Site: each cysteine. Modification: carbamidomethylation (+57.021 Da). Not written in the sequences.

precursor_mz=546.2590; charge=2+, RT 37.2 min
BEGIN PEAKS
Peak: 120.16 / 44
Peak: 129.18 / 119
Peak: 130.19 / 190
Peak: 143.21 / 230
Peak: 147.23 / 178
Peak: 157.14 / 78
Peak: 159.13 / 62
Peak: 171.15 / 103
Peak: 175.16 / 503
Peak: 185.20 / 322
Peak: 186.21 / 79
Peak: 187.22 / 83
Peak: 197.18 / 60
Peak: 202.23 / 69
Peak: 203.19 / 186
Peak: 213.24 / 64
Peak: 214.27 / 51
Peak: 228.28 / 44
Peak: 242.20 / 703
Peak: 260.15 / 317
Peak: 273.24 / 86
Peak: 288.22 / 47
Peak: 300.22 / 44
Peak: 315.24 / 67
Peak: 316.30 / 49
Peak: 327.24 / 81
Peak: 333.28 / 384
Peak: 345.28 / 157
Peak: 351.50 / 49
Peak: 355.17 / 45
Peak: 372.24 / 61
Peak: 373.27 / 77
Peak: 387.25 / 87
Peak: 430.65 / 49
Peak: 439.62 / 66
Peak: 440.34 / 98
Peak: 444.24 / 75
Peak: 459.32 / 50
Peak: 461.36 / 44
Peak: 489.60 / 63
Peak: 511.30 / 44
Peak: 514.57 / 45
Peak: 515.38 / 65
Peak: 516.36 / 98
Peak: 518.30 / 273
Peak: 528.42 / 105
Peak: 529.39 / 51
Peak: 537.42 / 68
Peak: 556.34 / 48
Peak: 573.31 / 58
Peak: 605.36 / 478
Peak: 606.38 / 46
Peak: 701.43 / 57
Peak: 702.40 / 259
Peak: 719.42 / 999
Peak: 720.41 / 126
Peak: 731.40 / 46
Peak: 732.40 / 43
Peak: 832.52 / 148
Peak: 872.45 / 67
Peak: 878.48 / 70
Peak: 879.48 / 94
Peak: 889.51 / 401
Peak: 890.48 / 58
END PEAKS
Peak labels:
y6 719.42
b3-18 242.20
a2 175.16
y5 605.36
y8 889.51
y2 333.28
b2-18 185.20
b3 260.15
y4 518.30
y6-17 702.40
y1-17 130.19
b2 203.19
y1 147.23
a4 345.28
y7 832.52
y6 M+1 720.41
y1-18 129.18
b4 373.27
y3-17 444.24
p-18^2 537.42
y2-18 315.24
y8-17 872.45
immonium W 159.13
y8 M+1 890.48
y6-18 701.43
a5 459.32
b6-18 556.34
a8 731.40
y5 M+1 606.38
b4-18 355.17
y3 461.36
Best match: DSGLNSGQWK
P(correct): 99%
Chemical formula: C46H70N14O17 | Calculated mass: 1090.5043 Da | Matched intensity: 74% | Protein match: Uncharacterized protein (SPN3US_0243, G5DEY6) | Neutral mass: 1090.503 Da | Stretches of unproven order: D1-S2

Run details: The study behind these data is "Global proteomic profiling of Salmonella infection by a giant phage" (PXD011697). Organism(s): Salmonella phage SPN3US. Experimental condition: material: cells; medium: M9CA medium with glucose. Digestion was done with trypsin. Acquisition instrument: Orbitrap Fusion Lumos. Expect fragment mass errors of up to 0.5 m/z.